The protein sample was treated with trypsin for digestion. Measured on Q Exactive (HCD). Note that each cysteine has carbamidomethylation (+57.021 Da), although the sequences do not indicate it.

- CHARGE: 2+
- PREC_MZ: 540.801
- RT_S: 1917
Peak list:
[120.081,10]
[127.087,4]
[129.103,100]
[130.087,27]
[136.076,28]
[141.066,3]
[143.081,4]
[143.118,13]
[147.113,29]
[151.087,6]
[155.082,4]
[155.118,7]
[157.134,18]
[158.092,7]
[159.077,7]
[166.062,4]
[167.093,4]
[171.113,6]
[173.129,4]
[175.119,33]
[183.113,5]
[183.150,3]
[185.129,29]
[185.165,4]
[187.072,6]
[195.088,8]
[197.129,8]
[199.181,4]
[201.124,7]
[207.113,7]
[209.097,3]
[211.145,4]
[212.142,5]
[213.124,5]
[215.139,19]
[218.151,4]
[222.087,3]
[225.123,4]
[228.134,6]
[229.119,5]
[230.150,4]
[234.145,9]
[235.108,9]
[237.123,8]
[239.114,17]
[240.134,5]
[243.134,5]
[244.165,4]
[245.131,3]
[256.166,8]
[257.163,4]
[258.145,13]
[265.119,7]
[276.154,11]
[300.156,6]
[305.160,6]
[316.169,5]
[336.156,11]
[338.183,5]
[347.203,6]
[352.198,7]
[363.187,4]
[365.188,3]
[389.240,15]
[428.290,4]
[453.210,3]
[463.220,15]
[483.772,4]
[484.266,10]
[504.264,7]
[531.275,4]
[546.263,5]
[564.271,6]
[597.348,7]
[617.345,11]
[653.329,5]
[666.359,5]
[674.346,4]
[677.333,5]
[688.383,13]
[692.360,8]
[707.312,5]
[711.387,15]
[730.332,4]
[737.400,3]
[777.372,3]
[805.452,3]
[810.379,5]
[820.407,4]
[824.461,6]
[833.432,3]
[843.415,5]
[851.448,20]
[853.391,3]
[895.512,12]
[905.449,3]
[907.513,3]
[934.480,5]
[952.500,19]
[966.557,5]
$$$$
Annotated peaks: y1 147.113, y2 276.154, y3 389.240, y4 504.264, y5 617.345, y6 688.383, y7 851.448, y8 952.500, b2 230.150, b6 692.360, b7 805.452, b8 934.480, y1-H2O 129.103, y1-NH3 130.087, y2-H2O 258.145, y7-H2O 833.432, b2-H2O 212.142, b2-NH3 213.124, b6-H2O 674.346, ALD internal 300.156, TYA internal 336.156, YALD internal 463.220, Y immonium 136.076
Call: KTYALDIEK
Confidence in the match: near certain
Elemental formula: C49H81N11O16
Calculated mass: 1079.5863 Da
Backbone bonds with an ion: 8 of 8
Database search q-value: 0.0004